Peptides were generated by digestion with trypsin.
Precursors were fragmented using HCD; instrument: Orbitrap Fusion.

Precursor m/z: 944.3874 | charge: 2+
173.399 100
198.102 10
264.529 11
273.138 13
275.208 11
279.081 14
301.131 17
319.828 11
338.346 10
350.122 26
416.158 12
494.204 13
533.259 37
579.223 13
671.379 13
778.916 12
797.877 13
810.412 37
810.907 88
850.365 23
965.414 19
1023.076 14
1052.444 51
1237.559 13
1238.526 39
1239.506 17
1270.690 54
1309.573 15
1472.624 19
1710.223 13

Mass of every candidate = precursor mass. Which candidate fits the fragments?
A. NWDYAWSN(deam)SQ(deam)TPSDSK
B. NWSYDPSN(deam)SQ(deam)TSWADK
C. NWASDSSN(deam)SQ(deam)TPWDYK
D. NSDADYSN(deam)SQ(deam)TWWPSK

Candidate A: NWDYAWSN(deam)SQ(deam)TPSDSK. Compare the matched b and y ions: 9 for A, 1 for B, 1 for C and 0 for D.

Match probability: 95%
Fragment assignments: y10 = 1052.44, y11 = 1238.53, y5 = 533.26, y9 = 965.41, y13 = 1472.62, b2 = 301.13, y12 = 1309.57, a2 = 273.14, b4 = 579.22, b3 = 416.16